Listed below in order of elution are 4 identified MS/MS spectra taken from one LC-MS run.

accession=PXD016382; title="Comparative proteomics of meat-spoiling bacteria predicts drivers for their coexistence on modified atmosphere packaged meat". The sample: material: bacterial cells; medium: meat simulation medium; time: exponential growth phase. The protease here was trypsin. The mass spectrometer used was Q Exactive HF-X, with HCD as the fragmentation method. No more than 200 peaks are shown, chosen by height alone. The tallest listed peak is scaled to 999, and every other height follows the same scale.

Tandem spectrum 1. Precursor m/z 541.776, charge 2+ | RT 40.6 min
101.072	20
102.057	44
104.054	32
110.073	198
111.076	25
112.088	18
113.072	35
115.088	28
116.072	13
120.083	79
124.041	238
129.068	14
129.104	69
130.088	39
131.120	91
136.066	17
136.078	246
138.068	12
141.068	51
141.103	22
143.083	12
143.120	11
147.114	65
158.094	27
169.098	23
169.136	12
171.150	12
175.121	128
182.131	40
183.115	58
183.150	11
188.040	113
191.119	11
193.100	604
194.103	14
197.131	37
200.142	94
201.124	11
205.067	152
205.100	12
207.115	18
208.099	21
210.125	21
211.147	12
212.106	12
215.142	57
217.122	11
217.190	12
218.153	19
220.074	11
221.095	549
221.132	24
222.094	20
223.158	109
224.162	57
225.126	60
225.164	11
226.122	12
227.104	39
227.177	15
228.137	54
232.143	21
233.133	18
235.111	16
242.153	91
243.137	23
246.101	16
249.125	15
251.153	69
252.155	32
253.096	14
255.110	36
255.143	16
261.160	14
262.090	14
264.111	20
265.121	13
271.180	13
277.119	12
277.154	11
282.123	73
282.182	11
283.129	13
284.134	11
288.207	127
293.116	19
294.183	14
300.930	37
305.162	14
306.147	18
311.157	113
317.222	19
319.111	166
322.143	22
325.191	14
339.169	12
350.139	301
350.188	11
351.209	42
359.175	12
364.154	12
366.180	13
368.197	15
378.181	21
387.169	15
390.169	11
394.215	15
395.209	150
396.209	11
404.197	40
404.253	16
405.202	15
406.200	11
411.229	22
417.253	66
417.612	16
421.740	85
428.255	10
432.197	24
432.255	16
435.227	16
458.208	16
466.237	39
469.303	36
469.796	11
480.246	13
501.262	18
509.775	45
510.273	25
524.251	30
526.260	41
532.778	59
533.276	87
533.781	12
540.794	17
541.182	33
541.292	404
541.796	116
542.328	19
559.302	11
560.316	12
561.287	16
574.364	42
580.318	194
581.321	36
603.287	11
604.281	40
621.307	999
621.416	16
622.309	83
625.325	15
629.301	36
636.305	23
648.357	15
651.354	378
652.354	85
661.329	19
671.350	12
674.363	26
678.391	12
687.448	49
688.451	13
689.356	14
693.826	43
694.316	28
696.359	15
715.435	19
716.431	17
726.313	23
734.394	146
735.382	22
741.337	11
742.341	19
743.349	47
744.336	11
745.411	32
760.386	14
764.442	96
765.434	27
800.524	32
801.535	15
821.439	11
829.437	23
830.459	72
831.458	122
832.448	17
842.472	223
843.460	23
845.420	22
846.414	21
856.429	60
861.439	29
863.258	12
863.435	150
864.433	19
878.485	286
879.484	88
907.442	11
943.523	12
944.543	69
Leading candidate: GM[Oxidation]NLAYELR
ID confidence: near certain
Competing matches: -
Backbone bonds with an ion: 7 of 8; Order not fixed by the main ion series: G1-M2
Ions assigned: 651.354: y5 | 878.485: y7 | 136.078: immonium Y | 580.318: y4 | 319.111: b3 | 205.067: b2 | 175.121: y1 | 288.207: y2 | 764.442: y6 | 879.484: y7 M+1 | 652.354: y5 M+1 | 417.253: y3 | 141.068: b2-CH4SO | 509.775: parent-CH4SO(2+) | 102.057: immonium E | 581.321: y4 M+1 | 255.110: b3-CH4SO | 104.054: immonium M | 158.094: y1-NH3 | 510.273: parent-CH4SO(2+) M+1 | 432.197: b4 | 112.088: immonium R-NH3 | 368.197: b4-CH4SO | 271.180: y2-NH3 | 364.154: internal AYE | 406.200: internal YEL
Further peaks fit a co-eluting peptide: GSHLIGISGIK [z=2] - 147.114: y1 | 282.123: b3 | 317.222: y3 | 395.209: b4 | 404.253: y4 | 574.364: y6 | 687.448: y7 | 765.434: b8

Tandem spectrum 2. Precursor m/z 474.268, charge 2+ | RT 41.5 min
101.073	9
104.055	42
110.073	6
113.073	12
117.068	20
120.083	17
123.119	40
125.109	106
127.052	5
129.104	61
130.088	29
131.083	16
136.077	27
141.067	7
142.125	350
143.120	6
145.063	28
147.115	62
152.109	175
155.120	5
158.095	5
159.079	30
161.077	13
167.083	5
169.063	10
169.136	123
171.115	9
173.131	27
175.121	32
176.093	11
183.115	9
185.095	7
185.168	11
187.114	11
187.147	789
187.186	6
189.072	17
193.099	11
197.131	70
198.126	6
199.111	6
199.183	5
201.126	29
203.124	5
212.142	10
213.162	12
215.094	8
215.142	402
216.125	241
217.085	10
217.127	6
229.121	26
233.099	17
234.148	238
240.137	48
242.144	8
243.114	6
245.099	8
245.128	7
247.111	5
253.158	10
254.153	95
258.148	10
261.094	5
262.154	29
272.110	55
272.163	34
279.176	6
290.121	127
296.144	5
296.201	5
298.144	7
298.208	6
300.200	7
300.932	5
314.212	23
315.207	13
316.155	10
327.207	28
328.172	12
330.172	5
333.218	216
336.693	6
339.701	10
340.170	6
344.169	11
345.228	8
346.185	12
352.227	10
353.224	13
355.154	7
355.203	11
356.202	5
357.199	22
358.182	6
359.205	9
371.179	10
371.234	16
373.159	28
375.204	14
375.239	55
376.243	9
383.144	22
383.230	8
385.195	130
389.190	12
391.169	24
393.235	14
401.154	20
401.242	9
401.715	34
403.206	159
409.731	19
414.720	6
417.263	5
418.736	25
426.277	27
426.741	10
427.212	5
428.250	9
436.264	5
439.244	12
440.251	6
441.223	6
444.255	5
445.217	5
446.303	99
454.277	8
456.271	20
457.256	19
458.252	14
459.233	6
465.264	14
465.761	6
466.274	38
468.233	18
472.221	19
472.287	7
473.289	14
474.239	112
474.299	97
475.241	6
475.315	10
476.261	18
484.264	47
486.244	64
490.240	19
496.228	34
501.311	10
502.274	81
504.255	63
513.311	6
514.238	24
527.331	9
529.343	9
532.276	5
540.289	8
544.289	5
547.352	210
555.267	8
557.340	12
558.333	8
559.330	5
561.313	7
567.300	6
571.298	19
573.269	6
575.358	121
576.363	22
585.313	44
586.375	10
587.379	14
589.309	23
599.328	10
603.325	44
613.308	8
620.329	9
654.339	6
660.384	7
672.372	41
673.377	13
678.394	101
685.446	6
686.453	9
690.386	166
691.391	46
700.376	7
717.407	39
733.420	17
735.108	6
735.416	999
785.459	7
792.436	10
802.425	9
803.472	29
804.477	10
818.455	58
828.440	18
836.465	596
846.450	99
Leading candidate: GSLDTVLSR
ID confidence: very likely
Competing matches: -
Backbone bonds with an ion: 6 of 8; Order not fixed by the main ion series: G1-S2, T5-V6
Ions assigned: 690.386: y6 | 575.358: y5 | 375.239: y3 | 240.137: b3-H2O | 691.391: y6 M+1 | 672.372: y6-H2O | 175.121: y1 | 803.472: y7 | 262.154: y2 | 145.063: b2 | 576.363: y5 M+1 | 117.068: a2 | 465.264: parent-H2O(2+) | 393.235: y7-H2O(2+) | 673.377: y6-H2O M+1 | 258.148: b3 | 804.477: y7 M+1 | 376.243: y3 M+1 | 558.333: y5-NH3 | 785.459: y7-H2O | 245.128: y2-NH3 | 336.693: y6-H2O(2+) | 279.176: y5-H2O(2+) | 158.095: y1-NH3 | 127.052: b2-H2O

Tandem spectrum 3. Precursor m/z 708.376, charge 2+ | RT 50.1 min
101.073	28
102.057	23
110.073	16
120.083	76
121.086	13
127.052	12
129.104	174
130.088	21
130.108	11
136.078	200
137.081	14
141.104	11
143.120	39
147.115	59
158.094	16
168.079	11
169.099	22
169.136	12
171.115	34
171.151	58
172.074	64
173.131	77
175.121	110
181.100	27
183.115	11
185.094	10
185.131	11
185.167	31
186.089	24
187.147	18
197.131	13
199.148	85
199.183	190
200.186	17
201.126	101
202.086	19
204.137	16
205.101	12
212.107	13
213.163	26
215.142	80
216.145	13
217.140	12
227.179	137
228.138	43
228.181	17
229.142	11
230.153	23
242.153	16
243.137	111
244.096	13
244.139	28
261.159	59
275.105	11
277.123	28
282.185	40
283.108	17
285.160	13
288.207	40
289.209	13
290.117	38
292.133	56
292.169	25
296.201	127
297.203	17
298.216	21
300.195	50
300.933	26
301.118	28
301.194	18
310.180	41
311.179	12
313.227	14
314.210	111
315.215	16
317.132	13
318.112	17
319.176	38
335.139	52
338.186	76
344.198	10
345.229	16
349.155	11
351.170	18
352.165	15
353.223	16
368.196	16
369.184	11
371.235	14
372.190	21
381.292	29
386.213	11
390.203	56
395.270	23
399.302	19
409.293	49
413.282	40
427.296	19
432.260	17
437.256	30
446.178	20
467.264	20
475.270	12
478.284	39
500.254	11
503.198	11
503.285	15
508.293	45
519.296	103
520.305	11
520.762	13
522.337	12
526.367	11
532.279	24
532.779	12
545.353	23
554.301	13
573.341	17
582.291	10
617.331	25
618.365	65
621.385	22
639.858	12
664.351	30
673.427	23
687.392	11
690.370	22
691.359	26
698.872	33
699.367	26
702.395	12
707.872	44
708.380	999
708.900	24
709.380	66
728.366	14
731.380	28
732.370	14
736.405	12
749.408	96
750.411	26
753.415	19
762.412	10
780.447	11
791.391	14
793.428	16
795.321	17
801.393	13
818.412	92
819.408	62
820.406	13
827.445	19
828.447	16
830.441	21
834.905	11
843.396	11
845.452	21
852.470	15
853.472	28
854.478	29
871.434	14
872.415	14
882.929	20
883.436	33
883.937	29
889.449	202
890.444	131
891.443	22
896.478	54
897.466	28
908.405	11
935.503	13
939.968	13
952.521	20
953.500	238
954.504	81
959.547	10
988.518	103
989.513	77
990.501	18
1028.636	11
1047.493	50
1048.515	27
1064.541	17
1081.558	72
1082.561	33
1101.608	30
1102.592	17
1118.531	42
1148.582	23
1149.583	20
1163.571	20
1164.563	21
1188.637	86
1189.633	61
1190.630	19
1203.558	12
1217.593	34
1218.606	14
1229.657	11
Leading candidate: VVVAGFDYTYGPK
ID confidence: very likely
Competing matches: -
Backbone bonds with an ion: 7 of 12; Order not fixed by the main ion series: G5-F6, Y8-Y10, G11-P12
Ions assigned: 136.078: immonium Y | 129.104: y1-H2O | 199.148: b2 | 120.083: immonium F | 147.115: y1 | 171.151: a2 | 1047.493: y9 | 1118.531: y10 | 1217.593: y11 | 545.353: a6 | 130.088: y1-NH3 | 298.216: b3 | 301.194: y3 | 573.341: b6 | 137.081: immonium Y M+1 | 1218.606: y11 M+1 | 728.366: y6 | 121.086: immonium F M+1 | 130.108: y1-H2O M+1 | 843.396: y7
Further peaks fit a co-eluting peptide: LLSLVASNNIEGGK [z=2] - 204.137: y2 | 227.179: b2 | 261.159: y3 | 314.210: b3 | 390.203: y4 | 427.296: b4 | 503.285: y5 | 526.367: b5 | 617.331: y6 | 731.380: y7 | 818.412: y8 | 889.449: y9 | 988.518: y10 | 1101.608: y11 | 1188.637: y12

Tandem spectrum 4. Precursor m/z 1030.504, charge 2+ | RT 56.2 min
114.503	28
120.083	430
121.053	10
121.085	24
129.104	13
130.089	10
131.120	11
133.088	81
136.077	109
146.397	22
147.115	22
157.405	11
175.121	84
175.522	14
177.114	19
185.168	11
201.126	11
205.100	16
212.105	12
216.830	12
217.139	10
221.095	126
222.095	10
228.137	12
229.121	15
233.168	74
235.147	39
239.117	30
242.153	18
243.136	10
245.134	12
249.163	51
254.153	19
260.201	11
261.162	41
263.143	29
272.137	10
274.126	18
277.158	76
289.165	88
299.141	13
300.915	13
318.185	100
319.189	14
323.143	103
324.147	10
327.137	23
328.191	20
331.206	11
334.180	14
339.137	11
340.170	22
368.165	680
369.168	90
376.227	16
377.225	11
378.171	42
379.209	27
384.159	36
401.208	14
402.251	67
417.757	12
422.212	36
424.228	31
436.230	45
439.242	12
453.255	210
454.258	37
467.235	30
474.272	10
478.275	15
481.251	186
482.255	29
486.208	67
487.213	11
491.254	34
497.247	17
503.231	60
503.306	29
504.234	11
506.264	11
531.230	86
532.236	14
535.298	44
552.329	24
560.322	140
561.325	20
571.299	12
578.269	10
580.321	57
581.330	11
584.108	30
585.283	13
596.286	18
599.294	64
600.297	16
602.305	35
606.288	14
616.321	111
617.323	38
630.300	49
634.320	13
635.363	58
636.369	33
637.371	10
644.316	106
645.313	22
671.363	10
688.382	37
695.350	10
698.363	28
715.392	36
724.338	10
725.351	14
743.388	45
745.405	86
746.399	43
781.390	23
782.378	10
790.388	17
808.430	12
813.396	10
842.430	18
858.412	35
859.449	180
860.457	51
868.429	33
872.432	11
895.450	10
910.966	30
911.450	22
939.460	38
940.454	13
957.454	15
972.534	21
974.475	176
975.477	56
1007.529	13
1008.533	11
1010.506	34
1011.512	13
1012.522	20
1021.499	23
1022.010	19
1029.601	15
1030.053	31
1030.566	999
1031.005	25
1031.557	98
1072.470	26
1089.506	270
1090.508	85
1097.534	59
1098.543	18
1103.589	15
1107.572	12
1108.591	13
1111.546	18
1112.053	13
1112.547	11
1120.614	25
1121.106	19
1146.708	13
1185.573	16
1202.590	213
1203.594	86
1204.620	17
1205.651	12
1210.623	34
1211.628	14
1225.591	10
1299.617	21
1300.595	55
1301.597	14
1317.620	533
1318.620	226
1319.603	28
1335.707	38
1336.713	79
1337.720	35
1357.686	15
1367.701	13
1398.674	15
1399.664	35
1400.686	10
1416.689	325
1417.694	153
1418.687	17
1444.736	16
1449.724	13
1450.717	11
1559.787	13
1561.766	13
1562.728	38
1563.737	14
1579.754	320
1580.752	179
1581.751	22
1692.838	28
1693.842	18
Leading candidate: YGFIYVDLDDNGQGTLNR
ID confidence: near certain
Competing matches: -
Backbone bonds with an ion: 15 of 17; Protein: Glycoside hydrolase family 1 protein (RAK27_07755, A0AAW9JTG2); Order not fixed by the main ion series: Y1-G2, G14-T15
Ions assigned: 368.165: b3 | 1317.620: y12 | 120.083: immonium F | 1416.689: y13 | 1579.754: y14 | 1089.506: y10 | 1318.620: y12 M+1 | 1202.590: y11 | 453.255: a4 | 481.251: b4 | 859.449: y8 | 1580.752: y14 M+1 | 974.475: y9 | 1417.694: y13 M+1 | 560.322: y5 | 221.095: b2 | 616.321: a5 | 136.077: immonium Y | 644.316: b5 | 318.185: internal GFI | 369.168: b3 M+1 | 289.165: y2 | 1203.594: y11 M+1 | 745.405: y7 | 1090.508: y10 M+1 | 175.121: y1 | 277.158: internal IY | 233.168: internal FI-CO | 402.251: y3 | 975.477: y9 M+1 | 1300.595: y12-NH3 | 860.457: y8 M+1 | 249.163: internal IY-CO | 743.388: b6 | 378.171: internal YVD | 261.162: internal FI | 235.147: internal YV-CO | 617.323: a5 M+1 | 1562.728: y14-NH3 | 688.382: y6 | 454.258: a4 M+1 | 715.392: a6 | 858.412: b7 | 1399.664: y13-NH3 | 491.254: internal IYVD | 424.228: internal FIY | 482.255: b4 M+1 | 263.143: internal YV | 1692.838: y15 | 1072.470: y10-NH3 | 121.085: immonium F M+1 | 1021.499: parent-H2O(2+) | 1581.751: y14 M+2 | 911.450: y16-H2O(2+) | 340.170: a3 | 1299.617: y12-H2O | 328.191: internal VDL | 561.325: y5 M+1 | 1022.010: parent-H2O(2+) M+1 | 1693.842: y15 M+1 | 842.430: y8-NH3 | 1418.687: y13 M+2 | 790.388: y14(2+) | 205.100: internal GF | 1185.573: y11-NH3 | 376.227: internal IYV | 1398.674: y13-H2O | 957.454: y9-NH3 | 229.121: internal DL | 1301.597: y12-NH3 M+1 | 319.189: internal GFI M+1 | 1563.737: y14-NH3 M+1 | 228.137: internal LN | 201.126: internal DL-CO | 272.137: y2-NH3